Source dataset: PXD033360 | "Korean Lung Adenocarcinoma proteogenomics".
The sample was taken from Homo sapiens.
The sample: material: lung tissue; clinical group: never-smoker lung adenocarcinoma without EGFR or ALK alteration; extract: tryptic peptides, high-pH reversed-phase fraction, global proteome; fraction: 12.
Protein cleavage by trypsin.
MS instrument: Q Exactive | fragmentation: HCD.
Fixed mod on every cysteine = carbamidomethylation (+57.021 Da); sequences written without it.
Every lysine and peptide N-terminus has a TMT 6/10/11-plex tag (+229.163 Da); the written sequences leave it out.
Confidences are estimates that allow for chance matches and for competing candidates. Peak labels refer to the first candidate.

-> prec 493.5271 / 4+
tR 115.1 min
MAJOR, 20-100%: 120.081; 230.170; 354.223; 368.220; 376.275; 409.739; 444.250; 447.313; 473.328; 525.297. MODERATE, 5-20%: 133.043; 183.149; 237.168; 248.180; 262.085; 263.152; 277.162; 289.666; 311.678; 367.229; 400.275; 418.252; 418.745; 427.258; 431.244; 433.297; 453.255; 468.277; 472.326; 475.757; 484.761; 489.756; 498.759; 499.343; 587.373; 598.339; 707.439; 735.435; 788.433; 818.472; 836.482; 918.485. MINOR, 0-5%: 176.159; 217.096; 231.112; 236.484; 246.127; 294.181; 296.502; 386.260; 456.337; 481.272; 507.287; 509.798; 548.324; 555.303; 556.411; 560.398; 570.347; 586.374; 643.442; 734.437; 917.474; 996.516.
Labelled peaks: 473.328 y2 | 376.275 y1 | 409.739 b6-H2O++ | 230.170 intact tag | 120.081 imm. F | 525.297 b3 | 368.220 b5++ | 498.759 b7++ | 735.435 b5 | 818.472 b6-H2O | 418.745 b6++ | 367.229 b1 | 311.678 b4++ | 468.277 b2 | 489.756 b7-H2O++ | 133.043 imm. C(cam) | 707.439 a5 | 587.373 y3 | 237.168 y2++ | 836.482 b6 | 263.152 b3++ | 262.085 int. TC | 734.437 y4 | 507.287 b3-H2O | 555.303 b8++ | 570.347 y3-NH3 | 996.516 b7
Match: HTGPITCLQFNPK (near certain)
Modifications: only the fixed ones | Precursor mass error: -1.0 ppm | Explained intensity: 64% | Bonds covered: 12 of 12 | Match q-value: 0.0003 | Taxon: Homo sapiens | Precursor neutral mass: 1970.079 Da
Further peaks fit a co-eluting peptide: GLVSSDELAK (3+), giving 400.275 b2 | 447.313 y2 | 499.343 b3 | 560.398 y3 | 586.374 b4 | 788.433 b6 | 917.474 b7